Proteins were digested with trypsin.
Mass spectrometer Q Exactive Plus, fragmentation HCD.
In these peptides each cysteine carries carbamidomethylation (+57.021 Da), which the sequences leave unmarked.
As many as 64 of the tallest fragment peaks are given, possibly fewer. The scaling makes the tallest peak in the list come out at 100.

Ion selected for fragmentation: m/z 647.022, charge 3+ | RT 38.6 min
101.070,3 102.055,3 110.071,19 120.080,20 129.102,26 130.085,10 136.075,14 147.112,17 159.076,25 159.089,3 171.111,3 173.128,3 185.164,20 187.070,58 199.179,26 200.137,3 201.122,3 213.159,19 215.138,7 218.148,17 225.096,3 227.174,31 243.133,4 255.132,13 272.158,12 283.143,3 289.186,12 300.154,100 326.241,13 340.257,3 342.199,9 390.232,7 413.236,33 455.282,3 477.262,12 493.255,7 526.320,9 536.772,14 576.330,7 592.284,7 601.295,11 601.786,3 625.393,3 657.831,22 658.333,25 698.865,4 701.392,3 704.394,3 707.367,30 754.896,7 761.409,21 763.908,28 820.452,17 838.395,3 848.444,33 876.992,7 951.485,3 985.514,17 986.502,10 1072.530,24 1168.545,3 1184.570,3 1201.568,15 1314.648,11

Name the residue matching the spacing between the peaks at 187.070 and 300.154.
The gap amounts to 113.084; the matching residue is leucine or isoleucine (L/I) at residue mass 113.084.

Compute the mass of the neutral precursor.
The neutral mass is 1938.044 Da, from (m/z − 1.00728) × 3.

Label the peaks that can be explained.
147.11 [y1 +K]; 218.15 [y2 +A]; 289.19 [y3 +A]; 390.23 [y4 +T]; 477.26 [y5 +S]; 576.33 [y6 +V]; 704.39 [y7 +Q]; 761.41 [y8 +G]; 848.44 [y9 +S]; 985.51 [y10 +H]; 493.26 [y10²⁺]; 1072.53 [y11 +S]; 536.77 [y11²⁺]; 1201.57 [y12 +E]; 601.30 [y12²⁺]; 1314.65 [y13 +L]; 657.83 [y13²⁺]; 707.37 [y14²⁺ +V]; 763.91 [y15²⁺ +L]; 820.45 [y16²⁺ +L]; 876.99 [y17²⁺ +L]; 187.07 [b2 +DA]; 300.15 [b3 +L]; 413.24 [b4 +L]; 526.32 [b5 +L]; 625.39 [b6 +V]; 129.10 [y1-H2O]; 130.09 [y1-NH3]; 200.14 [y2-H2O]; 201.12 [y2-NH3]; 592.28 [y12-H2O²⁺]; 754.90 [y15-H2O²⁺]; 159.08 [a2]; 272.16 [a3]; 185.16 [int(LV-CO)]; 199.18 [int(LL-CO)]; 213.16 [int(LV)]; 215.14 [int(LE-CO)]; 225.10 [int(SH)]; 227.17 [int(LL)]; 243.13 [int(LE)]; 326.24 [int(LLV)]; 340.26 [int(LLL)]; 342.20 [int(VLE)]; 455.28 [int(LVLE)]; 101.07 [immonium Q]; 102.06 [immonium E]; 110.07 [immonium H]; 658.33 [y13²⁺ iso1]

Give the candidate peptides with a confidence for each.
DALLLVLESHSGQVSTAAK (0.99)